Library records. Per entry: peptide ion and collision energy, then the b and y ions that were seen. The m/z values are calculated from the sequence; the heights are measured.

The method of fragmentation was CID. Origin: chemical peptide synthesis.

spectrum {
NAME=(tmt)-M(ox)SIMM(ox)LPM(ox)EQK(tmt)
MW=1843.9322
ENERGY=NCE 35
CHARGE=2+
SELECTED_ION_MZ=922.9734
376.276 <17> y1;
504.334 <33> y2;
577.322 <17> b3;
708.362 <17> b4;
855.398 <33> b5;
877.465 <100> y5;
968.482 <50> b6;
990.549 <17> y6;
1469.671 <17> b10
}

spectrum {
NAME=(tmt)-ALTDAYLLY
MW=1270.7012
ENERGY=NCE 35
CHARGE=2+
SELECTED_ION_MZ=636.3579
295.165 <22> y2;
701.403 <6> b5;
864.466 <33> b6;
977.551 <100> b7;
1090.635 <6> b8
}

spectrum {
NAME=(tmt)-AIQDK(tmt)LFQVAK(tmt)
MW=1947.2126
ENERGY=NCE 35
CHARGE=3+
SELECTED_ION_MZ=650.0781
301.207 <20> b1;
376.276 <29> y1;
414.291 <18> b2;
447.313 <62> y2;
507.821 <48> b5(2+);
542.350 <16> b3;
546.381 <46> y3;
564.363 <80> b6(2+);
637.897 <86> b7(2+);
657.377 <100> b4;
674.440 <41> y4;
701.927 <75> b8(2+);
703.942 <21> y8(2+);
751.461 <75> b9(2+);
767.971 <38> y9(2+);
786.979 <36> b10(2+);
821.508 <45> y5;
824.514 <43> y10(2+);
934.592 <12> y6;
1127.719 <2> b6;
1274.787 <2> b7
}

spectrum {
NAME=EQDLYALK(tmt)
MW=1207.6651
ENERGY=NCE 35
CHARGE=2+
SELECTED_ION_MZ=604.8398
258.108 <3> b2;
373.135 <2> b3;
376.276 <100> y1;
476.289 <3> y6(2+);
486.219 <42> b4;
489.360 <59> y2;
540.319 <3> y7(2+);
560.397 <89> y3;
649.283 <17> b5;
720.320 <16> b6;
723.460 <47> y4;
833.404 <22> b7;
836.544 <5> y5;
951.571 <8> y6
}

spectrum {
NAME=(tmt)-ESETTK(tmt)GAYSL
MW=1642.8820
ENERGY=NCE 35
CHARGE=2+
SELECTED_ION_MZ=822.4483
359.213 <10> b1;
446.245 <5> b2;
567.824 <27> b6(2+);
575.287 <16> b3;
596.335 <27> b7(2+);
631.853 <82> b8(2+);
676.335 <6> b4;
713.385 <100> b9(2+);
756.901 <42> b10(2+);
777.383 <5> b5;
867.514 <8> y6;
968.561 <8> y7;
1069.609 <17> y8;
1134.641 <2> b6;
1191.662 <1> b7;
1198.652 <4> y9;
1262.699 <2> b8;
1285.684 <17> y10
}

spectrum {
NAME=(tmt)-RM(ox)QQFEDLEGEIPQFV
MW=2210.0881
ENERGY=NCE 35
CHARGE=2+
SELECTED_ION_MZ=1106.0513
490.266 <91> y4;
603.350 <12> y5;
661.365 <3> b3;
711.848 <12> b9(2+);
740.359 <6> b10(2+);
789.414 <12> y7;
804.880 <94> b11(2+);
861.422 <79> b12(2+);
909.948 <9> b13(2+);
918.457 <9> y8;
936.492 <6> b5;
973.978 <67> b14(2+);
1031.541 <33> y9;
1047.512 <64> b15(2+);
1065.535 <52> b6;
1180.562 <55> b7;
1293.646 <9> b8;
1422.688 <27> b9;
1479.710 <3> b10;
1608.753 <30> b11;
1721.837 <100> b12
}

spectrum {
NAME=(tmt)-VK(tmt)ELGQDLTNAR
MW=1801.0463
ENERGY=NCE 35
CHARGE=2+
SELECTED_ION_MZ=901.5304
329.239 <5> b1;
461.247 <5> y4;
557.355 <3> b6(2+);
574.331 <87> y5;
614.869 <16> b7(2+);
671.411 <5> b8(2+);
686.497 <16> b2;
689.358 <5> y6;
721.935 <3> b9(2+);
737.415 <16> y11(2+);
778.956 <16> b10(2+);
814.475 <24> b11(2+);
815.539 <29> b3;
817.416 <5> y7;
874.438 <13> y8;
928.623 <5> b4;
985.645 <8> b5;
987.522 <18> y9;
1113.703 <8> b6;
1116.564 <11> y10;
1228.730 <100> b7;
1341.814 <8> b8;
1442.862 <3> b9;
1473.822 <11> y11;
1556.905 <5> b10;
1627.942 <11> b11
}